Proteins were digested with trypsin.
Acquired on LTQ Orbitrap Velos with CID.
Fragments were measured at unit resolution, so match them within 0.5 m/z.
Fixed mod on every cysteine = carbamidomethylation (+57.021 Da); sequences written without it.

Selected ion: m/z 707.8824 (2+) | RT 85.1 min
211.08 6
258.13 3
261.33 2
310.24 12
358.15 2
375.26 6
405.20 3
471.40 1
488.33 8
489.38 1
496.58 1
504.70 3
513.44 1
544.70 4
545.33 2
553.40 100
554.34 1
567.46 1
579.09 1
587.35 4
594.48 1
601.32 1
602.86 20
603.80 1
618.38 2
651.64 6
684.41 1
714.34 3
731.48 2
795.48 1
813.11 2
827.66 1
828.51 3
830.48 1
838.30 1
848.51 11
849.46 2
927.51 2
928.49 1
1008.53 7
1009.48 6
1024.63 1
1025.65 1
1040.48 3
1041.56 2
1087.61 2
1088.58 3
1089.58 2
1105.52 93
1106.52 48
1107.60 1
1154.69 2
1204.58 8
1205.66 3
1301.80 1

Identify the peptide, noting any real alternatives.
LPVPCFNVINGGK
Est. probability: 99%

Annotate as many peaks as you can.
| m/z | ion |
|---|---|
| 375.26 | y4 |
| 488.33 | y5 |
| 587.35 | y6 |
| 848.51 | y8 |
| 1008.53 | y9 |
| 504.70 | y9^2 |
| 1105.52 | y10 |
| 553.40 | y10^2 |
| 1204.58 | y11 |
| 602.86 | y11^2 |
| 651.64 | y12^2 |
| 211.08 | b2 |
| 310.24 | b3 |
| 714.34 | b6 |
| 828.51 | b7 |
| 927.51 | b8 |
| 1040.48 | b9 |
| 358.15 | y4-NH3 |
| 1088.58 | y10-NH3 |
| 489.38 | y5+i |
| 849.46 | y8+i |
| 928.49 | b8+i |
| 1009.48 | y9+i |
| 1041.56 | b9+i |
| 1089.58 | y10-NH3+i |
| 1106.52 | y10+i |
| 1205.66 | y11+i |

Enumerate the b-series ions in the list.
b2, b3, b6, b7, b8 and b9.

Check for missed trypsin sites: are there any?
No missed sites.

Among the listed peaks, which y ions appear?
y4, y5, y6, y8, y9, y10, y11 and y12.